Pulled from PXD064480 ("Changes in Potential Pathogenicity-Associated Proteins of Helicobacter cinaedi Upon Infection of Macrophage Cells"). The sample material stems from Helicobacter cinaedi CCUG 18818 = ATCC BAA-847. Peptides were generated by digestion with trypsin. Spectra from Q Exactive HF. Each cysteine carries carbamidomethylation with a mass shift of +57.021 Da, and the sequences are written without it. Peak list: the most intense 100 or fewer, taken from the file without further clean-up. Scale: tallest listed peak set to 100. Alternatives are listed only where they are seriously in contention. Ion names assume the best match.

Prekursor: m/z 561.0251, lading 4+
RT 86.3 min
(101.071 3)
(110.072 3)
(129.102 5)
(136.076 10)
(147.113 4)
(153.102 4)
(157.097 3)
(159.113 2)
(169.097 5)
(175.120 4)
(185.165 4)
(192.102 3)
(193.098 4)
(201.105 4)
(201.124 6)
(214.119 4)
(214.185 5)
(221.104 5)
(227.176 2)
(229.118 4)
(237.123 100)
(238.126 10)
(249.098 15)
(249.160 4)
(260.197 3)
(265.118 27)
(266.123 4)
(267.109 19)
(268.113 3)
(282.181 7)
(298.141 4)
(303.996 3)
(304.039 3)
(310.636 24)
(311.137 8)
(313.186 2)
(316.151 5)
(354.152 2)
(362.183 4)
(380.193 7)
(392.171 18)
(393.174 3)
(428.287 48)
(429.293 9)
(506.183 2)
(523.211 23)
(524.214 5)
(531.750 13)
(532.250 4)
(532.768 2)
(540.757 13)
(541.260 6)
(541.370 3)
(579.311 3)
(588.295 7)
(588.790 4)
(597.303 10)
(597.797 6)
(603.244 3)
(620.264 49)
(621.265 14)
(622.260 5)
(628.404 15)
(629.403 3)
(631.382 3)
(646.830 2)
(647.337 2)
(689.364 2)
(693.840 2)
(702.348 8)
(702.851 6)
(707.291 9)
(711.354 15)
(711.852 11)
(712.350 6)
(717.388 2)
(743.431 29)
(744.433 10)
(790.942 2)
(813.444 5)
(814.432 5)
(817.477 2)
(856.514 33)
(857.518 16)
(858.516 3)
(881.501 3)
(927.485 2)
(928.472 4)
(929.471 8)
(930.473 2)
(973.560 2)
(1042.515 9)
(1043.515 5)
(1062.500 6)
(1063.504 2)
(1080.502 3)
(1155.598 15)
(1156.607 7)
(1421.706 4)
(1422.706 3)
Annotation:
y5 620.264
y5++ 310.636
y4 523.211
b2 267.109
y3 392.171
b2-H2O 249.098
b12++ 711.354
y5 isotope 621.265
b9++ 540.757
b9-H2O++ 531.750
b12++ isotope 711.852
b10++ 597.303
y6 707.291
b12-H2O++ 702.348
y5++ isotope 311.137
b10-H2O++ 588.295
b3 380.193
b12-H2O++ isotope 702.851
b9++ isotope 541.260
b9-H2O 1062.500
b12++ 2nd isotope 712.350
internal DIS 316.151
y4 isotope 524.214
b12 1421.706
y1 175.120
b3-H2O 362.183
b9-H2O++ isotope 532.250
internal DIS-H2O 298.141
y3 isotope 393.174
Imm-H 110.072
b9 1080.502
b12 isotope 1422.706
b2 isotope 268.113
y5-NH3 603.244
y6++ 354.152
b9-H2O isotope 1063.504
y4-NH3 506.183
Possible sequences:
  EHLNDSRVEIIDISPMGCR | 0.99
PTMs: only the fixed ones
Formula: C92H153N29O32S2
Calculated monoisotopic mass: 2240.0678 Da
Intensity explained: 40%
Bond coverage: 10 of 18
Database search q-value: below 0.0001
Source protein: S-ribosylhomocysteine lyase (ygaG, A0AAI8QHG8)
Protein positions: 66-84
Organism: Helicobacter cinaedi
Measured neutral mass: 2240.071 Da
Residues the ladder does not order: E1-H2, N4-E9, I11-D12, G17-C18
Probably mixed in: TYIDSIPAIK (2+, m/z 560.82): y1 147.113, y2 260.197, b2 265.118, y4 428.287, y5 541.370, y6 628.404, y7 743.431, y8 856.514